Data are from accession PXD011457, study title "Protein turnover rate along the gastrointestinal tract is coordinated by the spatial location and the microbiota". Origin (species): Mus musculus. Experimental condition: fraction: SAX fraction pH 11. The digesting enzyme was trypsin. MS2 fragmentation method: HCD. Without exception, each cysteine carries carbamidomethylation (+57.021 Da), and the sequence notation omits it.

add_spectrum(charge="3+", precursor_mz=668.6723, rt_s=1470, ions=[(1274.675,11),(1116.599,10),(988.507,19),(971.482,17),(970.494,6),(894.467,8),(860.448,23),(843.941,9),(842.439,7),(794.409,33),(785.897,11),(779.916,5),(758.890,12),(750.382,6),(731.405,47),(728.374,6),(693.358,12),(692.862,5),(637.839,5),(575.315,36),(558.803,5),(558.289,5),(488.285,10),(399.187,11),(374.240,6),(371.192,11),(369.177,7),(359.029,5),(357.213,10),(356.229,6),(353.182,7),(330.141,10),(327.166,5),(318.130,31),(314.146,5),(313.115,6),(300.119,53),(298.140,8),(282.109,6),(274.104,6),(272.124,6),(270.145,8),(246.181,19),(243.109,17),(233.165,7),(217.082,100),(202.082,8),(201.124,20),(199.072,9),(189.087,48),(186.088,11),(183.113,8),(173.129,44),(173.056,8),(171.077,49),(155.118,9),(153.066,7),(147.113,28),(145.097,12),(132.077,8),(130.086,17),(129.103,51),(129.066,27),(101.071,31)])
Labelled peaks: 147.113 y1, 246.181 y2, 374.240 y3, 488.285 y4, 575.315 y5, 731.405 y7, 860.448 y8, 988.507 y9, 1116.599 y10, 558.803 y10 2+, 1274.675 y12, 637.839 y12 2+, 758.890 y14 2+, 794.409 y15 2+, 843.941 y16 2+, 894.467 y17 2+, 217.082 b2, 318.130 b3, 129.103 y1-H2O, 130.086 y1-NH3, 356.229 y3-H2O, 357.213 y3-NH3, 558.289 y5-NH3, 842.439 y8-H2O, 970.494 y9-H2O, 971.482 y9-NH3, 692.862 y13-H2O 2+, 693.358 y13-NH3 2+, 750.382 y14-NH3 2+, 785.897 y15-NH3 2+, 199.072 b2-H2O, 300.119 b3-H2O, 399.187 b4-H2O, 189.087 a2, 173.129 internal TV-CO, 183.113 internal TV-H2O, 186.088 internal AN, 201.124 internal TV, 202.082 internal SN, 243.109 internal NQ, 314.146 internal ANQ, 330.141 internal SNQ, 101.071 Q immonium
Candidates:
  TDTVANQGTKQEGVSNQVK	secure, 99%
Mods: none | Formula: C81H138N26O33 | Calculated monoisotopic mass: 2002.9920 Da | Error: +1.6 ppm | Share of listed intensity explained: 80% | Bond coverage: 14 of 18 | From protein: Ribosome-binding protein 1 (Rrbp1, Q99PL5) | Location: 743-761 | Protein's organism: Mus musculus | Stretches of unproven order: T1-D2, N6-Q7, G8-T9, G13-V14